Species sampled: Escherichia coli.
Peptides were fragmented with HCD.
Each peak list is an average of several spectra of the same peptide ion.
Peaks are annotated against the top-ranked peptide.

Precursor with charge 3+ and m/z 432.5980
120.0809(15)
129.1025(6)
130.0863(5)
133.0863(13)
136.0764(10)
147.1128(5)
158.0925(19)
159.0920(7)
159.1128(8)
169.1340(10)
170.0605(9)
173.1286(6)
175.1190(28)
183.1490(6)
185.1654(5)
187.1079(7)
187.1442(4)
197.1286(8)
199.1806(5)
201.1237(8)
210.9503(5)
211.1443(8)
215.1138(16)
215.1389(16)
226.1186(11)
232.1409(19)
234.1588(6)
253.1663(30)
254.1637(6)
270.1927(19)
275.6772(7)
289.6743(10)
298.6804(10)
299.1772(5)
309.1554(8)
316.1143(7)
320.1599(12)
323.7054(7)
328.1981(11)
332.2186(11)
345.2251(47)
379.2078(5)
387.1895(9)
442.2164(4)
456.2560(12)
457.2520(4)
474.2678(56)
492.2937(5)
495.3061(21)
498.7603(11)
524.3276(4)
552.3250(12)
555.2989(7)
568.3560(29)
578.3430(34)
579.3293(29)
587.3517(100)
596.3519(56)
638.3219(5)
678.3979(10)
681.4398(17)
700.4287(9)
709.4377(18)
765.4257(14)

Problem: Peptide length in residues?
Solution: It has 11 residues.

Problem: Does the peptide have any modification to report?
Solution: Negative.

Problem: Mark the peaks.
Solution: 158.09: y_1-NH3, 175.12: y_1, 187.14: int TI-CO, 197.13: int TI-H2O, 215.11: y_2-NH3, 215.14: int TI, 226.12: int PQ, 232.14: y_2, 253.17: b_2-NH3, 254.16: int RP, 270.19: b_2, 289.67: b_5-H2O²⁺, 298.68: b_5²⁺, 299.18: b_5²⁺+i, 328.20: y_3-NH3, 345.23: y_3, 456.26: y_4-H2O, 457.25: y_4-H2O+i, 474.27: y_4, 495.31: b_4, 568.36: a_5, 578.34: b_5-H2O, 579.33: b_5-NH3, 587.35: y_5, 596.35: b_5, 681.44: a_6, 709.44: b_6

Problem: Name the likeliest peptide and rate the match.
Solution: IRPQTILELGR [confident]

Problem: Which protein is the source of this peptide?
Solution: Adenosine deaminase (add, P22333), residues 19 to 29.

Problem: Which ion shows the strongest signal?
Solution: m/z 587.3517 is assigned as y_5, that is, the last 5 residues (LELGR), charge 1+.